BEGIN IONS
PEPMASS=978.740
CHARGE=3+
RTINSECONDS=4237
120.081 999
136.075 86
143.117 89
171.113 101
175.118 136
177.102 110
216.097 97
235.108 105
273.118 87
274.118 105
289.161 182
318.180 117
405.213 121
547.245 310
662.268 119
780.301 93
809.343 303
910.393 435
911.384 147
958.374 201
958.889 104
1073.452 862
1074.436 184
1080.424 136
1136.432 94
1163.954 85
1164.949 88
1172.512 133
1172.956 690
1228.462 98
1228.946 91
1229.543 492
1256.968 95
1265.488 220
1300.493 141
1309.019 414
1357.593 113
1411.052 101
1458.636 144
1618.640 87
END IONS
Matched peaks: y1 +R (175.12), y2 +N (289.16), y4 +EE (547.25), y5 +D (662.27), y6 +F (809.34), y7 +T (910.39), y8 +Y (1073.45), y9 +V (1172.51), y10 +G (1229.54), y11 +Q (1357.59), y12 +T (1458.64), y15 2+ +C[Carbamidomethyl]HC[Carbamidomethyl] (958.37), y17 2+ +ED (1080.42), y19 2+ +GQ (1172.96), y21 2+ +GQ (1265.49), y22 2+ +S (1309.02), y24 2+ +GF (1411.05), b2 +LG (171.11), b3 +F (318.18), b4 +S (405.21), y19-H2O 2+ (1163.95), y20-NH3 2+ (1228.46), y21-NH3 2+ (1256.97), y22-NH3 2+ (1300.49), b14-H2O 2+ (780.30), a2 (143.12), int FS (235.11), int SGQ (273.12), immonium F (120.08), immonium Y (136.08)
First choice: LGFSGQGQEDC[Carbamidomethyl]HC[Carbamidomethyl]TQGVYTFDEENR
How sure: 99%
Other candidates: none
Modified residues: carbamidomethylation on C11 and carbamidomethylation on C13 | Molecular formula: C121H176N36O46S2 | Calculated monoisotopic mass: 2933.1981 Da | Share of listed intensity explained: 87% | Backbone bonds with an ion: 18 of 24 | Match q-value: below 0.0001 | Observed mass: 2933.198 Da | Order not fixed by the main ion series: G5-Q6, G7-Q8, E9-D10, C11-C13

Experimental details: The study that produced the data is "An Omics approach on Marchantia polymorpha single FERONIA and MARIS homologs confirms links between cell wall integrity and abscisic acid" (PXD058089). Sample from Marchantia polymorpha. Recorded for this sample: run type: fraction series; material: thallus with rhizoids; pooled conditions: Tak-1, Tak-2, Mpfer-1, Mpmri-1; extract: strong cation exchange fractionation; fraction: SCX fraction 8. The protease used was trypsin. Run on Q Exactive Plus, fragmented with HCD.